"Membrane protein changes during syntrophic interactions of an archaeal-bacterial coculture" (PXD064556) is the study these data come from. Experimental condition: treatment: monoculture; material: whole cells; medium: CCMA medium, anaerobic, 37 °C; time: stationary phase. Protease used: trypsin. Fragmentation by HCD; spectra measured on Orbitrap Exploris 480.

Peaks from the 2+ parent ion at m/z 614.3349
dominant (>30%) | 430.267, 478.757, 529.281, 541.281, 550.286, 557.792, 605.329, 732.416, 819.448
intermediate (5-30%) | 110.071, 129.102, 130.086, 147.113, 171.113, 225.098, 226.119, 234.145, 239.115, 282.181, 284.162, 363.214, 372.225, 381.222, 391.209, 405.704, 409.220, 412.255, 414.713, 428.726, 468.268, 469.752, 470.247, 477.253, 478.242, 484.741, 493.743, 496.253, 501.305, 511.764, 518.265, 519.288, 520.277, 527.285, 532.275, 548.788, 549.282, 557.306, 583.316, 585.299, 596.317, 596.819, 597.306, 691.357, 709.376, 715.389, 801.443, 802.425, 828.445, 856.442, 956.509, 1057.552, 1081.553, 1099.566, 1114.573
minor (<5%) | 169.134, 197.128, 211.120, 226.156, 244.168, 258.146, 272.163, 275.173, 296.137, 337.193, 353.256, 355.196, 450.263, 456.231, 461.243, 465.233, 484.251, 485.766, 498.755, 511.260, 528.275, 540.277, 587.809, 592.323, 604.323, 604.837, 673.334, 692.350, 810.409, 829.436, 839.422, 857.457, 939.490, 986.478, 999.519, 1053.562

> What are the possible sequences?
IGTHSGRFPQK
Probability correct: 99%

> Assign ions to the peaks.
110.07 [H immonium], 129.10 [y1-H2O+], 130.09 [y1-NH3+], 147.11 [y1+], 171.11 [b2+], 211.12 [int. TH-CO], 225.10 [int. HS], 226.12 [int. PQ], 239.12 [int. TH], 244.17 [a3+], 258.15 [y2-NH3+], 272.16 [b3+], 275.17 [y2+], 296.14 [int. GTH], 372.23 [y3+], 381.22 [a4+], 391.21 [b4-H2O+], 409.22 [b4+], 428.73 [b8++], 469.75 [y8-H2O++], 470.25 [y8-NH3++], 477.25 [b9++], 478.24 [b5-H2O+], 478.76 [y8++], 496.25 [b5+], 519.29 [y4+], 520.28 [y9-H2O++], 529.28 [y9++], 532.28 [b10-H2O++], 541.28 [b10++], 548.79 [y10-H2O++], 549.28 [y10-NH3++], 557.79 [y10++], 605.33 [precursor-H2O++], 691.36 [b7-H2O+], 692.35 [b7-NH3+], 709.38 [b7+], 715.39 [y6-NH3+], 732.42 [y6+], 801.44 [y7-H2O+], 802.43 [y7-NH3+], 819.45 [y7+], 828.45 [a8+], 839.42 [b8-NH3+], 856.44 [b8+], 939.49 [y8-NH3+], 956.51 [y8+], 1053.56 [a10+], 1057.55 [y9+], 1081.55 [b10+], 1114.57 [y10+]